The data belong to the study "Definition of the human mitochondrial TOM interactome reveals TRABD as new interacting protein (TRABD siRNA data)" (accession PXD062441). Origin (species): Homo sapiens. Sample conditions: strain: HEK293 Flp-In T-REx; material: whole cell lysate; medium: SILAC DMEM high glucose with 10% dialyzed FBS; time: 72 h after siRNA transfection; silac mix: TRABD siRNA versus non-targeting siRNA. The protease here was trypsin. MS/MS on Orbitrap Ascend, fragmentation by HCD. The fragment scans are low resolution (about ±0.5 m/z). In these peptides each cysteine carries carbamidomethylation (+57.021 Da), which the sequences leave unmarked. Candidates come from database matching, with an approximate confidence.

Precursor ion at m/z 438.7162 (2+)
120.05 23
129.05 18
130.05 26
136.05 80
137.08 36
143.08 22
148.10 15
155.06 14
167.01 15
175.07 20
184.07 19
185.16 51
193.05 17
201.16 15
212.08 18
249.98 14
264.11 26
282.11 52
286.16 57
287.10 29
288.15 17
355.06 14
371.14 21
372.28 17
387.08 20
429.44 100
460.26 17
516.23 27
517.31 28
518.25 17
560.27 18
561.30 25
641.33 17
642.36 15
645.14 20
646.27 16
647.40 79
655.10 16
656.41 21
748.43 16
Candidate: QTSMFPR(+10.01)
Probability: 0.99
Mods: a heavy SILAC label on R7
Chemical formula: C31[13C]6H59N7[15N]4O11S
Monoisotopic mass: 875.4199 Da
Precursor mass error: -2.3 ppm
Intensity explained: 26%
Protein: Aspartate--tRNA ligase, cytoplasmic (DARS1, P14868)
Residues the ladder does not order: M4-F5
Assignments:
y1: 185.16
y2: 282.11
y4: 560.27
y5: 647.40
y6: 748.43
y2-H2O: 264.11
b2-H2O: 212.08
Imm-F: 120.05